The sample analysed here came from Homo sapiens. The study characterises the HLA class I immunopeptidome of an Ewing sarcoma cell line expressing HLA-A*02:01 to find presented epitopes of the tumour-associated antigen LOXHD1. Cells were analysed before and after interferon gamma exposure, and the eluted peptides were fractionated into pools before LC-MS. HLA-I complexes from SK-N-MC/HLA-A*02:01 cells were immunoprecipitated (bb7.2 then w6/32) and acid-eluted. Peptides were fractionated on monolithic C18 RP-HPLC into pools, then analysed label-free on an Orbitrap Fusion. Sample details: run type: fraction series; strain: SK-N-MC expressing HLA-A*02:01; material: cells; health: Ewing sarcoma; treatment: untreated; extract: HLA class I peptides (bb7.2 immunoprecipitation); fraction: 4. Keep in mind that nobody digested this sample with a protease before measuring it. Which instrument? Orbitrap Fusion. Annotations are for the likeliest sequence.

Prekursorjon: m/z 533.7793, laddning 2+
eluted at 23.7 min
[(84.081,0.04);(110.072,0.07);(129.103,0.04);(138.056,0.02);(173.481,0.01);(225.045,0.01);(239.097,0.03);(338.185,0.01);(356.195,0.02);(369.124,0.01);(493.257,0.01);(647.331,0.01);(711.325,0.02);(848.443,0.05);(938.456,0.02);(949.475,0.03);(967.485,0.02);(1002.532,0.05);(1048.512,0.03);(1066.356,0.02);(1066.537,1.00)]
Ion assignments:
* 938.46 = y(8)
* 949.48 = b(8)
* 84.08 = imm. K-NH3
Suggested sequence: KM(ox)TSLKEDV
Chance of being right: 75%
Runners-up: other (25%)
Observed mass: 1065.544 Da